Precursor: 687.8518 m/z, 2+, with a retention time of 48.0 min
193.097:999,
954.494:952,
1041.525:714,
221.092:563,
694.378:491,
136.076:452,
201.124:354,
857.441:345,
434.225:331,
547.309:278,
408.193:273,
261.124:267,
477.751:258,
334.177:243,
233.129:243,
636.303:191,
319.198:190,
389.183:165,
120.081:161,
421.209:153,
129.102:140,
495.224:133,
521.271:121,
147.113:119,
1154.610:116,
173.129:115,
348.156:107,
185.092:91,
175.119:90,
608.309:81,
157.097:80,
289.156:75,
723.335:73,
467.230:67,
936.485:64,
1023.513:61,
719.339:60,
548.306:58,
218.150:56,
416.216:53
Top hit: GYISPYFIN[Deamidated]TAK
ID confidence: 99%
Monoisotopic mass: 1373.6867 Da | Mass error: +1.7 ppm | Bond coverage: 10 of 11 | Order not fixed by the main ion series: G1-Y2
Peak identities: y1 (147.113), y2 (218.150), y3 (319.198), y4 (434.225), y5 (547.309), y6 (694.378), y7 (857.441), y8 (954.494), y8 2+ (477.751), y9 (1041.525), y9 2+ (521.271), y10 (1154.610), b2 (221.092), b3 (334.177), b4 (421.209), y1-H2O (129.102), y2-NH3 (201.124), y4-H2O (416.216), y8-H2O (936.485), y9-H2O (1023.513), a2 (193.097), SP-CO internal (157.097), SP internal (185.092), PY-CO internal (233.129), PY internal (261.124), SPY internal (348.156), PYF internal (408.193), SPYF internal (495.224), PYFIN[Deamidated] internal (636.303), F immonium (120.081), Y immonium (136.076)

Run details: Sample conditions: organism: Dichocoenia stokesii; material: coral nubbin (tissue with skeleton). Peptides were produced with trypsin as the protease. Instrument used: Orbitrap Fusion Lumos.